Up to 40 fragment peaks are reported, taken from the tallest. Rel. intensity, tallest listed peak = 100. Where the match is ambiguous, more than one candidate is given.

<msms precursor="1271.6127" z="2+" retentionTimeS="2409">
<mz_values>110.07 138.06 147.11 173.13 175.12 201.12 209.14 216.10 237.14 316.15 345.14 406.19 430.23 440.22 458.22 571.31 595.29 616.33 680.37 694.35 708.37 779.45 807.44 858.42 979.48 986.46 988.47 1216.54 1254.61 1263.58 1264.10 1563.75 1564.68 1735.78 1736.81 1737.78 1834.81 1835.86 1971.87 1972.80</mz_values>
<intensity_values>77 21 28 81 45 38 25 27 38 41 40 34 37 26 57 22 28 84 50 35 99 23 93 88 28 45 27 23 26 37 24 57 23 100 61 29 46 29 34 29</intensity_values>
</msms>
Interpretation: ISGAEIHVGDSLFNNGNSNPLC[Carbamidomethyl]AR [high, 90%]
Mods: carbamidomethylation on C22 | Bond coverage: 11 of 23 | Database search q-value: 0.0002 | Precursor neutral mass: 2541.211 Da | Stretches of unproven order: I1-S2, G3-E5, G9-D10, S11-F13, G16-N19, P20-L21, C22-A23
Fragment assignments: y16 (1735.78), b7 (708.37), b8 (807.44), y5 (616.33), a2 (173.13), immonium H (110.07), y14 (1563.75), b5 (458.22), a7 (680.37), y18 2+ (986.46), y1 (175.12), internal-DSL (316.15), internal-SGAE (345.14), b2 (201.12), internal-HV (237.14), a5 (430.23), y18 (1971.87), y3 (406.19), b10 (979.48), internal-SGA (216.10), y9 (988.47), b5-H2O (440.22), internal-HV-CO (209.14), y11 (1216.54), b6 (571.31)

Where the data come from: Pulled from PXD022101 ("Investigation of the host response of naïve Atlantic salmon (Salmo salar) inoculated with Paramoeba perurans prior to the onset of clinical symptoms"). The specimen is from Salmo salar. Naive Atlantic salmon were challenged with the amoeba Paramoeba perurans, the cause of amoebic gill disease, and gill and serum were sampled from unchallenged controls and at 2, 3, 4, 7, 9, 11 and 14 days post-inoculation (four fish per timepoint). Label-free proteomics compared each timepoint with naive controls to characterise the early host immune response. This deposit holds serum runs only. Sample details: material: blood serum. Proteins were cut into peptides with trypsin. Data were collected with HCD fragmentation on Q Exactive.